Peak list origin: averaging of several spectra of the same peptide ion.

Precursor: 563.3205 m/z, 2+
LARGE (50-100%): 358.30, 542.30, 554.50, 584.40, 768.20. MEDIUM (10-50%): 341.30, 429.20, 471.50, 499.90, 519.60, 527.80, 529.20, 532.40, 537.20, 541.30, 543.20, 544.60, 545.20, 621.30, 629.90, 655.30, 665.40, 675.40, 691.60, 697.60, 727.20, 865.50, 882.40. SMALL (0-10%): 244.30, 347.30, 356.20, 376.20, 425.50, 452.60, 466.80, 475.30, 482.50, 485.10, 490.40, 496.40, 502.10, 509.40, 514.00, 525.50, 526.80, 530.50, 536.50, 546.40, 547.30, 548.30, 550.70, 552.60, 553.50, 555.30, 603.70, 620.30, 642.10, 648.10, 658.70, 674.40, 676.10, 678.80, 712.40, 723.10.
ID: C[+39.9949]TALLLLNPK
Probability: 99%
Mods: cyclised carbamidomethylation on C1
Theoretical neutral mass: 1124.6264 Da
Intensity explained: 40%
Bonds covered: 5 of 9
From protein: Abhydrolase domain-containing protein C57A10.08c (SPAC57A10.08c, P87056)
Residues whose order the peaks leave open: C1-L4, P9-K10
Assignments:
| m/z | ion |
|---|---|
| 244.30 | y(2)+ |
| 341.30 | y(3)-NH3+ |
| 358.30 | y(3)+ |
| 429.20 | b(4)+ |
| 471.50 | y(4)+ |
| 542.30 | b(5)+ |
| 543.20 | b(5)+ isotope |
| 554.50 | prec-H2O++ |
| 584.40 | y(5)+ |
| 655.30 | b(6)+ |
| 697.60 | y(6)+ |
| 865.50 | b(8)-NH3+ |
| 882.40 | b(8)+ |

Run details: The sample originates from Schizosaccharomyces pombe. Fragment ions were generated by CID. Expect fragment mass errors of up to 0.5 m/z.